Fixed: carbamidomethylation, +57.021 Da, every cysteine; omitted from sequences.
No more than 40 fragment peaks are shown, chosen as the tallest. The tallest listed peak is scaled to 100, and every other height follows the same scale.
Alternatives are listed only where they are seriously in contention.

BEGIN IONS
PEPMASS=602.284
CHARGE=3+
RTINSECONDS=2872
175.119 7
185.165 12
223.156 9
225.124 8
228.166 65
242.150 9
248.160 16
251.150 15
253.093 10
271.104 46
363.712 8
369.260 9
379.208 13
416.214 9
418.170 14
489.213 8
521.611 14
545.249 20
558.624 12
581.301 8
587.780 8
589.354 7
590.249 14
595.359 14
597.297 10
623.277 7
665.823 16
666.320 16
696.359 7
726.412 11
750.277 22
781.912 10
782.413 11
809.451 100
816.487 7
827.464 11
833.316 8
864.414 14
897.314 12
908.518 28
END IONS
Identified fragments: 271.104: y2+ +HD, 418.170: y3+ +F, 489.213: y4+ +A, 590.249: y5+ +T, 750.277: y6+ +C, 897.314: y7+ +M[Oxidation], 369.260: b3+ +LVR, 595.359: b5+ +PE, 809.451: b7+ +VD, 908.518: b8+ +V, 253.093: y2-H2O+, 185.165: a2+
Suggested sequence: LVRPEVDVM[Oxidation]CTAFHD
Conf.: secure
Other possibilities: none close
Chemical formula: C77H121N21O25S2; Matched intensity: 44%; Cleavages seen: 9 of 14; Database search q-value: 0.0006; Source protein: Albumin (ALB, P02768); Residues: 139-153; Taxon: Homo sapiens; Precursor neutral mass: 1803.830 Da; Cleavage: one end was not made by the enzyme; Stretches of unproven order: L1-R3, P4-E5, V6-D7, H14-D15

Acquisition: The sample comes from Homo sapiens. Peptides were produced with trypsin as the protease. The experiment used HCD for fragmentation.